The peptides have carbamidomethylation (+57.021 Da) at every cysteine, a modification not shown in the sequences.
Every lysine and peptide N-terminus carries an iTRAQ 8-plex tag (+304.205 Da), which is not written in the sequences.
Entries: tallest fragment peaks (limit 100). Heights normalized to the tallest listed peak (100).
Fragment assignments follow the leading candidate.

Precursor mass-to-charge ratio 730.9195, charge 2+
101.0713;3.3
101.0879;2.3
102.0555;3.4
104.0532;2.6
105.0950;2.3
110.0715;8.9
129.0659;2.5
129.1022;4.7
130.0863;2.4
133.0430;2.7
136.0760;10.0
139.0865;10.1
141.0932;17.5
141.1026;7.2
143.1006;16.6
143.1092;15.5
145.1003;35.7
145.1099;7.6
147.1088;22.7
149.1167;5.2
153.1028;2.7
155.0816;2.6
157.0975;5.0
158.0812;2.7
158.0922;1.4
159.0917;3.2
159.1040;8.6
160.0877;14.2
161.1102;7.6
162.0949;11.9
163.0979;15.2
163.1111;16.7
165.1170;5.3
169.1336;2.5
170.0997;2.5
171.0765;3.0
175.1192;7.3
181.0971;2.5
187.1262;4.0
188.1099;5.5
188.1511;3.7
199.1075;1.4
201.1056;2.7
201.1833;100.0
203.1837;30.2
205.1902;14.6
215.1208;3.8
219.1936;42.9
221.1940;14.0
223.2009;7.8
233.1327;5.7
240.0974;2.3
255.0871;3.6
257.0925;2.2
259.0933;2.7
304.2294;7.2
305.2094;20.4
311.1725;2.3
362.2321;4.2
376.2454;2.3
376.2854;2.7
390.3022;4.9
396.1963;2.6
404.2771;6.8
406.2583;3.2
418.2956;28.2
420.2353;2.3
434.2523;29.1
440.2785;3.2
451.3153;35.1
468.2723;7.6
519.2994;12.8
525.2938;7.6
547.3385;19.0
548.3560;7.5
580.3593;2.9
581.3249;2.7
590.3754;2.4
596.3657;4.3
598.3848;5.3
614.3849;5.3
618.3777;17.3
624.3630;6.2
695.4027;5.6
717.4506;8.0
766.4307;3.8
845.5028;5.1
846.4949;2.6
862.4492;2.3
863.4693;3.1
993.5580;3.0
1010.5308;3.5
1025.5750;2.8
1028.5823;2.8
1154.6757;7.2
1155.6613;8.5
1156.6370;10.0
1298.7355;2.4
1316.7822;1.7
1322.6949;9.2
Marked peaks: 102.0555 [Imm-E]; 136.0760 [Imm-Y]; 159.0917 [Imm-W]; 305.2094 [intact tag]; 440.2785 [a1]; 451.3153 [y1]; 468.2723 [b1]; 525.2938 [b2]; 580.3593 [y2]; 596.3657 [a3]; 624.3630 [b3]; 695.4027 [b4]; 766.4307 [y3]; 863.4693 [b5-H2O]; 993.5580 [y6]; 1010.5308 [b6]
Best match: YGVAWEK
Probability: 0.90
Molecular formula: C55[13C]14H105N15[15N]2O17
Theoretical neutral mass: 1459.8285 Da
Explained intensity: 14%
Backbone bonds with an ion: 6 of 6

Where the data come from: Sample origin: Homo sapiens. Experimental condition: material: uterosacral ligament connective tissue. Proteolysis: trypsin. Mass spectrometer used: Q Exactive.